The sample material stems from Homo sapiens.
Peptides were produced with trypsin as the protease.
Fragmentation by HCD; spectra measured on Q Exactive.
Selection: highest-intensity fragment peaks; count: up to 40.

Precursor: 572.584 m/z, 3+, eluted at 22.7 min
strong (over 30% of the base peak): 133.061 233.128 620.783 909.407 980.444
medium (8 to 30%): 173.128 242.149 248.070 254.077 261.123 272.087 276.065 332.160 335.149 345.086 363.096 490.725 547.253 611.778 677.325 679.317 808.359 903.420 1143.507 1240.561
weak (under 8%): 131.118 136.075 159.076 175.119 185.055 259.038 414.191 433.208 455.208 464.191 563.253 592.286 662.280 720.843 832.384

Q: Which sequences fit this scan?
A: DC(cam)SLPYATESKEC(cam)R
Estimated confidence: very high
Runners-up: none

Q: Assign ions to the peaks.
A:
  136.075 Imm-Y
  175.119 y1
  233.128 int. PY-CO
  248.070 a2
  261.123 int. PY
  276.065 b2
  332.160 int. PYA
  335.149 y2
  345.086 b3-H2O
  363.096 b3
  433.208 int. PYAT
  455.208 y7²⁺
  464.191 y3
  490.725 y8²⁺
  563.253 y9-H2O²⁺
  592.286 y4
  611.778 y10-H2O²⁺
  620.783 y10²⁺
  677.325 y11²⁺
  679.317 y5
  720.843 y12²⁺
  808.359 y6
  909.407 y7
  980.444 y8
  1143.507 y9
  1240.561 y10